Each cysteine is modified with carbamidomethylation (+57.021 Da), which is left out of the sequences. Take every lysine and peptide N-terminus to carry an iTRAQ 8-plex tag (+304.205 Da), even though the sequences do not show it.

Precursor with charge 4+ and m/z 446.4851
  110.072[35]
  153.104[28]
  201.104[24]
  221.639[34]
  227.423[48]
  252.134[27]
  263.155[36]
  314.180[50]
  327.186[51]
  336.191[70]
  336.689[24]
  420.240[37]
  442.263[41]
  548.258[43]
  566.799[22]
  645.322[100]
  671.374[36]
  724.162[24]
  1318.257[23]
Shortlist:
1. HTQPATPTPMQNR - probable
Modifications: only the fixed ones
Formula: C68[13C]7H123N24[15N]O23S
Calculated mass: 1781.9150 Da
Explained intensity: 64%
Backbone bonds with an ion: 5 of 12
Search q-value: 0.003
Identified fragments:
  110.072[35] <Imm-H>
  153.104[28] <n/a>
  201.104[24] <n/a>
  221.639[34] <b1^2>
  227.423[48] <n/a>
  252.134[27] <n/a>
  263.155[36] <b2-H2O^2>
  314.180[50] <n/a>
  327.186[51] <b3-H2O^2>
  336.191[70] <b3^2>
  336.689[24] <n/a>
  420.240[37] <b5^2>
  442.263[41] <b1>
  548.258[43] <y4>
  566.799[22] <n/a>
  645.322[100] <y5>
  671.374[36] <b3>
  724.162[24] <n/a>
  1318.257[23] <n/a>

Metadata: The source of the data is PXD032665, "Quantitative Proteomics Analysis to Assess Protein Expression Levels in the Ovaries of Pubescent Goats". Source organism: Capra hircus. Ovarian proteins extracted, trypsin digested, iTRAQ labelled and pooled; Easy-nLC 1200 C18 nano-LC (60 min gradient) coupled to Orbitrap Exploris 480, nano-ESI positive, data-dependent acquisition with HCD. Experimental condition: strain: Anhui white goat; material: ovary; itraq mix: prepubertal and pubertal ovaries. Enzyme used for proteolysis: trypsin.